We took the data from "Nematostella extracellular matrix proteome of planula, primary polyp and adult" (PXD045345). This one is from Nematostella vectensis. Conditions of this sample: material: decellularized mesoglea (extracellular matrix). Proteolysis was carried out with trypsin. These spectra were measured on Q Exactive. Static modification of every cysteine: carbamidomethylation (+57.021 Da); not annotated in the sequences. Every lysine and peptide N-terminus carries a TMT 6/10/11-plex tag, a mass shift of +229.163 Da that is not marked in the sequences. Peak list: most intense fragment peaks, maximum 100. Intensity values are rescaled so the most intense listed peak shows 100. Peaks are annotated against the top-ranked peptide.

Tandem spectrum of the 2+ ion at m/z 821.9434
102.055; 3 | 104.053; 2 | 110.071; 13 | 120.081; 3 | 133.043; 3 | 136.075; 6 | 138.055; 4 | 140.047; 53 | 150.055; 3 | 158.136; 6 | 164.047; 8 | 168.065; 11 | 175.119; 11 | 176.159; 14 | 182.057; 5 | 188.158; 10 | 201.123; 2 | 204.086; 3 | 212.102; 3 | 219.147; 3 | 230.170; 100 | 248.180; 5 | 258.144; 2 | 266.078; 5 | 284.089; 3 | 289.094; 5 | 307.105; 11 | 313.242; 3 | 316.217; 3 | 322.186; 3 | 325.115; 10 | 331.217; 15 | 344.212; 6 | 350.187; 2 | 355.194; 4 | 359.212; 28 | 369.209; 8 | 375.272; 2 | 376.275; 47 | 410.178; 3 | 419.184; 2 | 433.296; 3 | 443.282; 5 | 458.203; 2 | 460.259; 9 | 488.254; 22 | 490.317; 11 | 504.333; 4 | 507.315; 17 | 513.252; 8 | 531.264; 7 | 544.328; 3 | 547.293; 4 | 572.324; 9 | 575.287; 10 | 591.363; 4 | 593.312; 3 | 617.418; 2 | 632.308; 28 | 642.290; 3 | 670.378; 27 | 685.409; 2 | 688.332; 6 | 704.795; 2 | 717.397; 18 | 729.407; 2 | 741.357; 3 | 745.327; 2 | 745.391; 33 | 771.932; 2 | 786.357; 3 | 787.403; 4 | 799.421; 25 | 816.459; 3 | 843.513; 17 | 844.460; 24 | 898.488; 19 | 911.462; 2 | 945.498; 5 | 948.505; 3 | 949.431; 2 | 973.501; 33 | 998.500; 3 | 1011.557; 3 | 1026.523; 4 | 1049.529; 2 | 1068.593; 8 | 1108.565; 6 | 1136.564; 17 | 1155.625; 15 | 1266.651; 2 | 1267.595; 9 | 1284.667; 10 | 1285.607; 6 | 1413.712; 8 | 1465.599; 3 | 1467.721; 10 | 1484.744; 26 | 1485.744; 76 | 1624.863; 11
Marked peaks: y1 +K (376.275), y2 +M (507.315), y3 +Y (670.378), y4 +E (799.421), y5 +V (898.488), y7 +GI (1068.593), y8 +S (1155.625), y9 +E (1284.667), b1 +E (359.212), b2 +E (488.254), b3 +S (575.287), b4 +G (632.308), b5 +I (745.391), b6 +V (844.460), b7 +E (973.501), b8 +Y (1136.564), b9 +M (1267.595), y9-H2O (1266.651), a1 (331.217), a2 (460.259), a3 (547.293), a5 (717.397), a6 (816.459), a8 (1108.565), SGI internal (258.144), imm E (102.055), imm M (104.053), imm Y (136.075), tag ion (230.170)
Shortlist:
1. EESGIVEYMK (0.99)
Error: +2.0 ppm | Intensity explained: 52% | Bond coverage: 9 of 9 | Observed mass: 1641.872 Da | Order taken from the database: none